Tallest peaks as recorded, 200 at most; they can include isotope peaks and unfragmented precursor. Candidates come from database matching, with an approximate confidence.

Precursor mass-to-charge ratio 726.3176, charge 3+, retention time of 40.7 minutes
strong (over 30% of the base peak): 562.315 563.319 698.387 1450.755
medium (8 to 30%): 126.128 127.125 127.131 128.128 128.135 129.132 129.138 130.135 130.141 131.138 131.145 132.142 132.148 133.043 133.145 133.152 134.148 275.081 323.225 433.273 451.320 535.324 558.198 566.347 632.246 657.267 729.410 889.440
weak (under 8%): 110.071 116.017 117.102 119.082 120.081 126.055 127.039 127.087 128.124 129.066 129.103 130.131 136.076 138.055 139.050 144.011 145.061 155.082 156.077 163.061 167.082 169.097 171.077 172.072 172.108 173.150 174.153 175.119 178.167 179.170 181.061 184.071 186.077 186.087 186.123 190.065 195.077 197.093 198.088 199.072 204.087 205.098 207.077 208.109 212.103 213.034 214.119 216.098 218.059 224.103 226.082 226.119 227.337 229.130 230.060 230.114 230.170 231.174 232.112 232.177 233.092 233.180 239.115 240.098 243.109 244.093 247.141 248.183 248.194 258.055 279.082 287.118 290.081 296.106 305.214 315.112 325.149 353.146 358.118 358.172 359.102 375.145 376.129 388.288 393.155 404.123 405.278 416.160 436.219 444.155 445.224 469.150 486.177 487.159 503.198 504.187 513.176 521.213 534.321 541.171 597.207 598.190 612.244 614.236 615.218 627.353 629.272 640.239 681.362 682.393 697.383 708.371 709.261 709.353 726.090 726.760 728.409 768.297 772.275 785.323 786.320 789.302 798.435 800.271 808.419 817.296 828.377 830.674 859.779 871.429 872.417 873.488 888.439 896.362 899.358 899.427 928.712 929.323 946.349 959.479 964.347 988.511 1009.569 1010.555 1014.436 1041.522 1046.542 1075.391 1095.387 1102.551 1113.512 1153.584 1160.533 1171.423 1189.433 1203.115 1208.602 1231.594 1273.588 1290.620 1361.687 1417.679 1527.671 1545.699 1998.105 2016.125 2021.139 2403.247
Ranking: {"C(+57.02)NTQQPGC(+57.02)ENVC(+57.02)YDK(+304.21)": "confident, 99%"}
Formula: C81[13C]7H138N24[15N]2O32S3
Calculated monoisotopic mass: 2175.9308 Da
Matched intensity: 54%
Backbone bonds with an ion: 12 of 14
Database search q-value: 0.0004
Source protein: Gap junction alpha-1 protein (Gja1, P08050)
Residues: 54-68
Organism: Rattus norvegicus
Neutral mass: 2175.931 Da
Order not fixed by the main ion series: C1-N2, P6-G7
Annotated peaks: 126.128: reporter ion; 127.125: reporter ion; 127.131: reporter ion; 128.124: reporter ion; 128.128: reporter ion; 128.135: reporter ion; 129.132: reporter ion; 129.138: reporter ion; 130.131: reporter ion; 130.135: reporter ion; 130.141: reporter ion; 131.138: reporter ion; 131.145: reporter ion; 132.142: reporter ion; 132.148: reporter ion; 133.043: Imm-C(cam); 133.145: reporter ion; 133.152: reporter ion; 134.148: reporter ion; 136.076: Imm-Y; 258.055: b2-NH3; 275.081: b2; 305.214: cleaved tag; 315.112: PGC(+57.02) internal; 358.118: b3-H2O; 358.172: TQQ internal; 359.102: b3-NH3; 376.129: b3; 404.123: C(+57.02)EN internal; 436.219: y4-H2O++; 444.155: PGC(+57.02)E internal; 445.224: y4++; 451.320: y1; 486.177: b4-H2O; 487.159: b4-NH3; 504.187: b4; 558.198: PGC(+57.02)EN internal; 566.347: y2; 614.236: b5-H2O; 615.218: b5-NH3; 632.246: b5; 657.267: PGC(+57.02)ENV internal; 729.410: y3; 786.320: b7; 828.377: y11-H2O++; 871.429: y4-H2O; 872.417: y4-NH3; 889.440: y4; 929.323: b8-NH3; 946.349: b8; 988.511: y5; 1075.391: b9; 1102.551: y6; 1171.423: b10-H2O; 1189.433: b10; 1231.594: y7; 1545.699: y10

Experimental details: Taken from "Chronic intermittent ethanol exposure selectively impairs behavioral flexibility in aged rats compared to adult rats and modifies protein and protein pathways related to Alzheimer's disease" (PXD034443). Taxon: Rattus norvegicus. Sample conditions: material: hippocampus; time: young adult (8 weeks old at start); tmt mix: ethanol gavage and water gavage rats; fraction: 8. Proteins were proteolysed with trypsin. The mass spectrometer used for acquisition was Q Exactive HF.